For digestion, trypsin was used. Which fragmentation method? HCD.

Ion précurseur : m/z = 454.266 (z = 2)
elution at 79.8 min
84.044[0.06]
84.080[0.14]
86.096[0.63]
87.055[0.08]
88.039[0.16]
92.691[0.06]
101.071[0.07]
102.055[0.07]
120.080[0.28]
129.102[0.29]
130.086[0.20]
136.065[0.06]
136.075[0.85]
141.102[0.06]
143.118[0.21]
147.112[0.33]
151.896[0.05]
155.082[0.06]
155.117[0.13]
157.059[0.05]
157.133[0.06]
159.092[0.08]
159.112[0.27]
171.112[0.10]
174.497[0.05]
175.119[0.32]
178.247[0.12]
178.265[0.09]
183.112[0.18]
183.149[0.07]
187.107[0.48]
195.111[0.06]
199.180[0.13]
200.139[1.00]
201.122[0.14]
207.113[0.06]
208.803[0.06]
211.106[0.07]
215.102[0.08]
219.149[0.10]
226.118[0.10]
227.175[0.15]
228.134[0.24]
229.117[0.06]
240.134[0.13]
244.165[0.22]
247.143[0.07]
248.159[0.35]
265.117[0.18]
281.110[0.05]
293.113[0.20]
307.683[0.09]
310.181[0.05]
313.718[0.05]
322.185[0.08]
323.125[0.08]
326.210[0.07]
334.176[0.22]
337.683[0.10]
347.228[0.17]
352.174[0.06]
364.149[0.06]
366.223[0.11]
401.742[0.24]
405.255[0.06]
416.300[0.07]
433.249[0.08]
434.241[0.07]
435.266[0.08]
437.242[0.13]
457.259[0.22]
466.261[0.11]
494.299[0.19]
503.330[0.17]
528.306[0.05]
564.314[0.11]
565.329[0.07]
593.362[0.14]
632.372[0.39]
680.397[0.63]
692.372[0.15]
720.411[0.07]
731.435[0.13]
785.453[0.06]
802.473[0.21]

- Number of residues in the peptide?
  The peptide is 8 residues long.

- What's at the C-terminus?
  Lysine, written K.

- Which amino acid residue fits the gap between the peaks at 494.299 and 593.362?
  Between the peaks lies a gap of 99.063, matching valine (V), for which the residue mass is 99.068.

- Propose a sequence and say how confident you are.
  NLSVFVTK
ID confidence: 0.99

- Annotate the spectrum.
  84.080 -> K-NH3 immonium; 86.096 -> L/I immonium; 87.055 -> a1; 120.080 -> F immonium; 129.102 -> y1-H2O; 130.086 -> y1-NH3; 147.112 -> y1; 200.139 -> a2; 211.106 -> b2-NH3; 228.134 -> b2; 248.159 -> y2; 334.176 -> int SVF; 347.228 -> y3; 494.299 -> y4; 593.362 -> y5; 680.397 -> y6

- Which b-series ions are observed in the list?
  b2.

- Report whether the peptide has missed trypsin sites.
  None were missed.